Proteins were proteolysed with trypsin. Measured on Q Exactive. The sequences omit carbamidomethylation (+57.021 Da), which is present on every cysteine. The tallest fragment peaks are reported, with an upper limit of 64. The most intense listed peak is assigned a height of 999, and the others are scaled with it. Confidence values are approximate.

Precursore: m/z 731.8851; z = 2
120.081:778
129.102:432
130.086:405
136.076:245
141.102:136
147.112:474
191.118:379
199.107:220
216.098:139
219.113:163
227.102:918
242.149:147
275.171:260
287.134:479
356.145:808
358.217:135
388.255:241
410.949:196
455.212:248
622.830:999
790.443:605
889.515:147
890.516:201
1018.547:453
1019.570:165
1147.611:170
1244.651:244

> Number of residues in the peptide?
Residues: 13.

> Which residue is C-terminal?
Lysine, symbol K.

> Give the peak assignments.
imm. F: 120.08
y1-18: 129.10
y1-17: 130.09
y1: 147.11
a2: 191.12
internal PE-28: 199.11
b2: 219.11
internal PE: 227.10
internal LQ: 242.15
y2: 275.17
internal PEE: 356.15
internal MIL: 358.22
y3: 388.26
internal PEEV: 455.21
y11^2: 622.83
y7: 790.44
y8: 889.52
y9: 1018.55
y10: 1147.61
y11: 1244.65

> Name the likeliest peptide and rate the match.
  FAPEEVSAMILQK 0.99

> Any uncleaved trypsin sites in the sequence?
No site was missed.

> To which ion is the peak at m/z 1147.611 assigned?
Ion: y10. m/z: 1147.611. Corresponds to the last 10 residues (EEVSAMILQK), charge 1+.

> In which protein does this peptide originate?
Heat shock protein/chaperone (hsp70_4, B8BWB9, Thalassiosira pseudonana), residues 128 to 140 (not unique: other genes encoding it, 1).

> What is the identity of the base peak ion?
m/z 622.830 is assigned as y11^2, that is, the last 11 residues (PEEVSAMILQK), charge 2+.